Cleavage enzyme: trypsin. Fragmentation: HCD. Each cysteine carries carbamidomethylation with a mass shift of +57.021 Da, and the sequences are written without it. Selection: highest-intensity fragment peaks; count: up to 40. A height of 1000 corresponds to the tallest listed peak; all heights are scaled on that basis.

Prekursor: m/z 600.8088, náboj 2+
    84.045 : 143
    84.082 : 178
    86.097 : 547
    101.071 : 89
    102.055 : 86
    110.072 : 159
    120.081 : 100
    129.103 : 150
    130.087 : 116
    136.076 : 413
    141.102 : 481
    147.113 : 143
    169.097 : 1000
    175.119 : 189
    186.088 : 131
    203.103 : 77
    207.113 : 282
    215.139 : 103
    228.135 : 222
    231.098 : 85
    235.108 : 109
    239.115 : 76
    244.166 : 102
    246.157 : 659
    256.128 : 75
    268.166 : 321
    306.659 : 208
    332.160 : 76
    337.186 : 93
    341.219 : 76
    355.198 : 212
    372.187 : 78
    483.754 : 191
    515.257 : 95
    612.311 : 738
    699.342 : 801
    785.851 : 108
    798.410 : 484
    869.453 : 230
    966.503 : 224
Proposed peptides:
* AYPAVSPPGDAR [90%]
Modified residues: none | Monoisotopic mass: 1199.5935 Da | Bond coverage: 8 of 11 | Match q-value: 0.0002 | Order not fixed by the main ion series: A1-Y2, P8-D10
Fragment matches:
    84.045 : 143 "unknown"
    84.082 : 178 "unknown"
    86.097 : 547 "unknown"
    101.071 : 89 "unknown"
    102.055 : 86 "unknown"
    110.072 : 159 "unknown"
    120.081 : 100 "unknown"
    129.103 : 150 "unknown"
    130.087 : 116 "unknown"
    136.076 : 413 "immonium Y"
    141.102 : 481 "int. PA-CO"
    147.113 : 143 "unknown"
    169.097 : 1000 "int. PA"
    175.119 : 189 "y1"
    186.088 : 131 "unknown"
    203.103 : 77 "unknown"
    207.113 : 282 "a2"
    215.139 : 103 "unknown"
    228.135 : 222 "unknown"
    231.098 : 85 "unknown"
    235.108 : 109 "b2"
    239.115 : 76 "unknown"
    244.166 : 102 "unknown"
    246.157 : 659 "y2"
    256.128 : 75 "unknown"
    268.166 : 321 "int. PAV"
    306.659 : 208 "y6^2"
    332.160 : 76 "b3"
    337.186 : 93 "unknown"
    341.219 : 76 "unknown"
    355.198 : 212 "int. PAVS"
    372.187 : 78 "unknown"
    483.754 : 191 "y10^2"
    515.257 : 95 "y5"
    612.311 : 738 "y6"
    699.342 : 801 "y7"
    785.851 : 108 "unknown"
    798.410 : 484 "y8"
    869.453 : 230 "y9"
    966.503 : 224 "y10"